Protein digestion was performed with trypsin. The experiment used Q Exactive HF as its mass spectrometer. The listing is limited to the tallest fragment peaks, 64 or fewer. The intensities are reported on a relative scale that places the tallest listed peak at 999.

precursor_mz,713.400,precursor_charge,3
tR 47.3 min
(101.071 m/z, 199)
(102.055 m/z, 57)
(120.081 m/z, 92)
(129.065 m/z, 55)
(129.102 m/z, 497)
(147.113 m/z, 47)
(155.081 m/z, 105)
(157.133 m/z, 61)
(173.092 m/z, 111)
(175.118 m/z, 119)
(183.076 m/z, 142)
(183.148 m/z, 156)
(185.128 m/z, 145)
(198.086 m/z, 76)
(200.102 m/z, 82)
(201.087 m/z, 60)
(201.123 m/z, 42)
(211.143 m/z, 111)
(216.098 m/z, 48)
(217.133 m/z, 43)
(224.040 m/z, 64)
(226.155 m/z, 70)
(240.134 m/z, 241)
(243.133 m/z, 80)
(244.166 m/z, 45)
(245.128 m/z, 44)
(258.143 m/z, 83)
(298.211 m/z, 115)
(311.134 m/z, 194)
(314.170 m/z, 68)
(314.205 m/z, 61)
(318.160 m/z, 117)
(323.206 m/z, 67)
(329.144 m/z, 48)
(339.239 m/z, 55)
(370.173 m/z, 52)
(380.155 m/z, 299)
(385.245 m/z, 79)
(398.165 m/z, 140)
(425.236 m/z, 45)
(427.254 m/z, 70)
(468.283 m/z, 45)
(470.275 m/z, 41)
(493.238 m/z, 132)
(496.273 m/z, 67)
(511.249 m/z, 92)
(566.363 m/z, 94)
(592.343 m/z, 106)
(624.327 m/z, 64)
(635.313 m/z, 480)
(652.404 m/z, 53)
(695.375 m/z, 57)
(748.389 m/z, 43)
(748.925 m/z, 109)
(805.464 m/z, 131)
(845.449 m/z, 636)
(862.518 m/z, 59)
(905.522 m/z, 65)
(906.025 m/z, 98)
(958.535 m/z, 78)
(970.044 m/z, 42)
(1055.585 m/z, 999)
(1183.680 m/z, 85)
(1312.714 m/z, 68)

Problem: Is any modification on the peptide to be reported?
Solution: No, there is none to report.

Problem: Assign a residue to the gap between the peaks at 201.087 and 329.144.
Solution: With a residue mass of 128.059, glutamine (Q) matches the gap of 128.057.

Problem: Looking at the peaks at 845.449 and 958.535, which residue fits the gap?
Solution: The difference is 113.086, which corresponds to leucine or isoleucine (L/I), residue mass 113.084.

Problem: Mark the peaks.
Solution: y1 +R (175.118), y5 (635.313), y5 2+ (318.160), y6 +L (748.389), y7 +P (845.449), y8 +L (958.535), y9 +P (1055.585), y10 +K (1183.680), y10 2+ (592.343), y11 +E (1312.714), y13 2+ +AL (748.925), y14 2+ +L (805.464), y16 2+ +SL (905.522), b2 +EA (201.087), b3 +Q (329.144), b2-H2O (183.076), b3-H2O (311.134), b4-H2O (398.165), b5-H2O (511.249), b6-H2O (624.327), b7-H2O (695.375), a1 (102.055), a2 (173.092), int(LA-CO) (157.133), int(PL-CO) (183.148), int(LA) (185.128), int(QS-H2O) (198.086), int(AQ) (200.102), int(SL) (201.123), int(PL) (211.143), int(QS) (216.098), int(KP) (226.155), int(EK-H2O) (240.134), int(LE) (243.133), int(EK) (258.143), int(LLA) (298.211), int(ALE) (314.170), int(SLL) (314.205), int(KPL) (339.239), int(SLLA) (385.245), int(LALE) (427.254), int(LEKP) (468.283), Q immonium (101.071), y16 2+ M+1 (906.025)

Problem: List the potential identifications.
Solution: EAQSLLALEKPLPLPAYER (0.99)

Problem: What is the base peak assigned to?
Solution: The m/z 1055.585 peak is y9, meaning the last 9 residues (PLPLPAYER), charge 1+.

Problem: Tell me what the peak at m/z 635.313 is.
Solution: The signal at m/z 635.313 is annotated y5: the last 5 residues (PAYER), charge 1+.

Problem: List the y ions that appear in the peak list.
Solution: y1, y5, y6, y7, y8, y9, y10, y11, y13, y14 and y16.

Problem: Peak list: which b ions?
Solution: b2 and b3.